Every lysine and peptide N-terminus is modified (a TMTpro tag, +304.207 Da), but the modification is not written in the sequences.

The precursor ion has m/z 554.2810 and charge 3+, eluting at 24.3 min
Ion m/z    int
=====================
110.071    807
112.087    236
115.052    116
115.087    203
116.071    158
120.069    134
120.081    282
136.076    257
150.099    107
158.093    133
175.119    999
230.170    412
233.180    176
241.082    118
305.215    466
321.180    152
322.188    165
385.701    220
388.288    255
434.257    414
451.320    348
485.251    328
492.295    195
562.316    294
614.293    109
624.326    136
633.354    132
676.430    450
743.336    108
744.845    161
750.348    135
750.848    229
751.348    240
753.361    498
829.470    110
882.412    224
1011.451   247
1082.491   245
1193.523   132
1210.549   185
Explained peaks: 112.087 imm(R-NH3), 120.081 imm(F), 136.076 imm(Y), 158.093 y1-NH3, 175.119 y1, 305.215 whole tag, 321.180 y4++, 322.188 y2, 385.701 y5++, 434.257 b1, 485.251 y3, 562.316 b2, 614.293 y9++, 624.326 y4-NH3, 633.354 b3, 882.412 y6-NH3, 1011.451 y7-NH3, 1082.491 y8-NH3, 1210.549 y9-NH3
Sequences that fit:
1. EQAEEERYFR [firm, 99%]
Chemical formula: C66[13C]7H110N18[15N]2O24 | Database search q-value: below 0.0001 | Taxon: Homo sapiens

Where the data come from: Sample from Homo sapiens. Experimental condition: strain: LNCaP; material: nuclear lysate. Enzyme: trypsin. For these measurements the instrument was Orbitrap Exploris 480 and fragmentation was done by HCD.